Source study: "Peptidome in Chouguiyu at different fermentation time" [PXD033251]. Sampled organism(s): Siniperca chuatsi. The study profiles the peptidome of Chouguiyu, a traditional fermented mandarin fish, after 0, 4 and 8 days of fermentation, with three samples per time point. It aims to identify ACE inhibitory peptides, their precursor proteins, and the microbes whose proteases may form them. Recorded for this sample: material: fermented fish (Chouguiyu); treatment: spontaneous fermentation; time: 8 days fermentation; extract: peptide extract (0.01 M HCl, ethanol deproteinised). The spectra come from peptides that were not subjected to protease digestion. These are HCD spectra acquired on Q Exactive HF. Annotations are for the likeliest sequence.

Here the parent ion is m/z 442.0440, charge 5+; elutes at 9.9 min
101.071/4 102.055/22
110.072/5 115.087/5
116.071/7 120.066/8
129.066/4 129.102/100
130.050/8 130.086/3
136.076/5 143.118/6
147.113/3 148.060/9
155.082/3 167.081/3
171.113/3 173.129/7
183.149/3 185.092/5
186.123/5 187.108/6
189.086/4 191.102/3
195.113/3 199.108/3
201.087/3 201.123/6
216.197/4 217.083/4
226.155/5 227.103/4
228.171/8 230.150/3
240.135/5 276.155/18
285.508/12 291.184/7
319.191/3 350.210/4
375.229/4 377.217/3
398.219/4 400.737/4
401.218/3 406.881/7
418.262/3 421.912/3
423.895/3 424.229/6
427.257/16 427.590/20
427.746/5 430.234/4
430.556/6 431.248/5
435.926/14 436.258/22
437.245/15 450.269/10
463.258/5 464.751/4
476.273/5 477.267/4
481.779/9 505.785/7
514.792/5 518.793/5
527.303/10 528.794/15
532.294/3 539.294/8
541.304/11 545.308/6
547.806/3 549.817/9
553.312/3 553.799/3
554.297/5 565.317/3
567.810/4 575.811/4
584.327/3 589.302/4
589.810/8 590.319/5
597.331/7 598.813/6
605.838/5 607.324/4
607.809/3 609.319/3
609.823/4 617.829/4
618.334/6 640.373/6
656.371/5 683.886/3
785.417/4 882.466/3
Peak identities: 148.06 y1 +E, 276.16 y2 +K, 375.23 y3 +V, 476.27 y4 +T, 431.25 y8^2+, 481.78 y9^2+ +T, 539.29 y10^2+ +D, 589.81 y11^2+ +T, 882.47 y17^2+, 129.10 b2^2+ +KK, 350.21 b7^2+, 400.74 b8^2+ +T, 450.27 b9^2+ +V, 514.79 b10^2+ +E, 565.32 b11^2+ +T, 377.22 b11^3+, 130.05 y1-H2O, 505.79 b10-H2O^2+, 102.06 imm(E)
Interpretation: KKEGGKATVETDTGKTVTVKE, confident
Monoisotopic mass: 2205.1852 Da | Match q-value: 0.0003 | Stretches of unproven order: E3-G4, G5-A7, G14-V17